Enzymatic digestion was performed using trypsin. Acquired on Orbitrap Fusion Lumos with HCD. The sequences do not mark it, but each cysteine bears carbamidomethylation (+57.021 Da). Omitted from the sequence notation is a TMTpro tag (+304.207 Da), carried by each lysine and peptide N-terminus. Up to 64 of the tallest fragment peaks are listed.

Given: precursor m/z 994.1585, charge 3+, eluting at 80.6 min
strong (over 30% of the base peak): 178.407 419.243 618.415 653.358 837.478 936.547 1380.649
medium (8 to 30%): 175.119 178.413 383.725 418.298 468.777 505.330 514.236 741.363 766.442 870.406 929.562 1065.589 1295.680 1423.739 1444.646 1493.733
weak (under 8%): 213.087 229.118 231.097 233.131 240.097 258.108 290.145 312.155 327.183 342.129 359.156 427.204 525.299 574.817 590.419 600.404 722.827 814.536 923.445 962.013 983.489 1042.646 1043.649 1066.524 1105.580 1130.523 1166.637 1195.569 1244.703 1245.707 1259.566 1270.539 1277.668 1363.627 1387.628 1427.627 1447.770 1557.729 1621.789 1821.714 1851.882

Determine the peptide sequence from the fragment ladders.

The precursor is at m/z 994.1585, its charge is 3+, and its neutral mass is 2979.454 Da.

y series, C-terminal residue first, counted from water plus a proton (19.018):
y1 175.119: +156.101 = R
y2 290.145: +115.026 = D
y3 427.204: +137.059 = H
y4 514.236: +87.032 = S
y6 741.363: +227.127 = a gap that may be A + R, or L/I + N, or Q + V (this step gives no order)
y7 870.406: +129.043 = E
y8 983.489: +113.083 = L/I
y9 1130.523: +147.034 = M(+15.99)
y10 1259.566: +129.043 = E
y11 1387.628: +128.062 = Q
y12 1444.646: +57.018 = G
y13 1557.729: +113.083 = L/I
Last y ion to whole peptide (MH+): 1422.73 = an open gap

Beginning at a proton (1.007), read the b ions from the N-terminus:
b2 525.299: +524.292 = a gap that may be G + Y, after taking off the terminal +304.21 (this step gives no order)
b3 653.358: +128.059 = Q
b4 766.442: +113.084 = L/I
b5 837.478: +71.036 = A
b6 936.547: +99.069 = V
b7 1065.589: +129.042 = E
b8 1166.637: +101.048 = T
b9 1295.680: +129.043 = E
b10 1423.739: +128.059 = Q

Putting the steps together: <524.292>QLAVETEQLGQEM[+15.9949]LE<227.127>SHDR. This is not a full sequence. Each L may be isoleucine.

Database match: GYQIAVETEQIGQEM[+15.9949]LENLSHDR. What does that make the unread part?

The gap of 524.292 is [+304.2071]-GY, calculated 524.292.
The gap of 227.127 is NL, calculated 227.127.
Total: 2979.457 Da calculated, 2979.454 Da from the precursor.

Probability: 99%
Fragment ions: 175.119 is y1+, 213.087 is int ET-H2O, 229.118 is int VE, 231.097 is int ET, 240.097 is int EQ-H2O, 258.108 is int EQ, 290.145 is y2+, 359.156 is int TEQ, 427.204 is y3+, 514.236 is y4+, 525.299 is b2+, 653.358 is b3+, 722.827 is y12++, 741.363 is y6+, 766.442 is b4+, 837.478 is b5+, 870.406 is y7+, 936.547 is b6+, 983.489 is y8+, 1065.589 is b7+, 1066.524 is y9-CH4SO+, 1130.523 is y9+, 1166.637 is b8+, 1195.569 is y10-CH4SO+, 1259.566 is y10+, 1277.668 is b9-H2O+, 1295.680 is b9+, 1380.649 is y12-CH4SO+, 1387.628 is y11+, 1423.739 is b10+, 1427.627 is y12-NH3+, 1444.646 is y12+, 1493.733 is y13-CH4SO+, 1557.729 is y13+, 1621.789 is y14-CH4SO+, 1851.882 is y16-CH4SO+